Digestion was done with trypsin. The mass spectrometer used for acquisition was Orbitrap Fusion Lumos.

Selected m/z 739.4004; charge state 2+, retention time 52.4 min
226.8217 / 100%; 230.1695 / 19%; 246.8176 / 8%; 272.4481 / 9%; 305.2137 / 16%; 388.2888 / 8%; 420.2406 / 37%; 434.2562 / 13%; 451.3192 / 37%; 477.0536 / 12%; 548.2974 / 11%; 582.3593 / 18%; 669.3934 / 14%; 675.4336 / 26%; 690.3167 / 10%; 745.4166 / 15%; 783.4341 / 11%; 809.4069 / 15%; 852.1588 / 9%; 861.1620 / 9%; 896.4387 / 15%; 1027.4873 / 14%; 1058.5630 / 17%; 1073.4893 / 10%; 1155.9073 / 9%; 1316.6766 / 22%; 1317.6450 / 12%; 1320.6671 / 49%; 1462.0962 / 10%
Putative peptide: (tmtpro)-DQFNSMK(tmtpro), firm
PTMs: a TMTpro tag on the N-terminus and a TMTpro tag on K7
Calculated mass: 1476.7892 Da
Mass error: -2.0 ppm
Backbone bonds with an ion: 6 of 6
Observed mass: 1476.786 Da
Identified fragments: y1+ = 451.32; y2+ = 582.36; y3+ = 669.39; y4+ = 783.43; y6+ = 1058.56; b1+ = 420.24; b2+ = 548.30; b4+ = 809.41; b5+ = 896.44; b6+ = 1027.49; cleaved tag = 305.21